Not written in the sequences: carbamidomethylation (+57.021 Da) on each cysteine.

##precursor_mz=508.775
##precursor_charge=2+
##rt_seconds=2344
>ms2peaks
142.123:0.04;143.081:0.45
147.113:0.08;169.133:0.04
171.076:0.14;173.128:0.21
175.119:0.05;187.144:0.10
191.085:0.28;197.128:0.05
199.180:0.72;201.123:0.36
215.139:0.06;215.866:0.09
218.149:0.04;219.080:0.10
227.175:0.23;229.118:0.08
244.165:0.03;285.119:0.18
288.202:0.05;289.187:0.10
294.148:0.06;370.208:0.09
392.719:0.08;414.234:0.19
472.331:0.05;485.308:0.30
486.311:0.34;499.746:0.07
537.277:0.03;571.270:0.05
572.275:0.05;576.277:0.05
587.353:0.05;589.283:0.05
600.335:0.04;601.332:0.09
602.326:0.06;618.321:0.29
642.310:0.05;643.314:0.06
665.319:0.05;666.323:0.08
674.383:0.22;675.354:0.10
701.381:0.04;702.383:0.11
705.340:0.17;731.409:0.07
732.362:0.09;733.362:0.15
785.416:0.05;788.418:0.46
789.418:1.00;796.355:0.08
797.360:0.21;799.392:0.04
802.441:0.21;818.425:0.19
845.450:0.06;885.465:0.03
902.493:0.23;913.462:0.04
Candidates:
1. DILVEHYK, fairly confident, 90%
Mods: none; Chemical formula: C47H73N11O14; Theoretical neutral mass: 1015.5338 Da; Protein match: 5'-nucleotidase domain containing 2 (NT5DC2, E1BNI8); Position in protein: 133-140; Precursor neutral mass: 1015.535 Da; Order not fixed by the main ion series: D1-I2, L3-V4, E5-Y7
Identified fragments:
  201.12 a2
  229.12 b2
  147.11 y1
  576.28 y4
Another precursor seems to contribute: LLSTDPVAAK, 2+, precursor 507.80. Ions: y2 218.15, b2 227.18, y3 289.19, y5 485.31, y6 600.34, y7 701.38, y8 788.42

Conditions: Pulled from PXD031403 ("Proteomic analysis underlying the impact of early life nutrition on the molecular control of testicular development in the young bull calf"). The sample comes from Bos taurus. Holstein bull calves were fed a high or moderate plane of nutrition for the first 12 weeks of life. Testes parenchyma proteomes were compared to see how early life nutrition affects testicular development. Sample conditions: material: testes parenchyma. Digested with trypsin. The mass spectrometer used was Q Exactive, with HCD as the fragmentation method.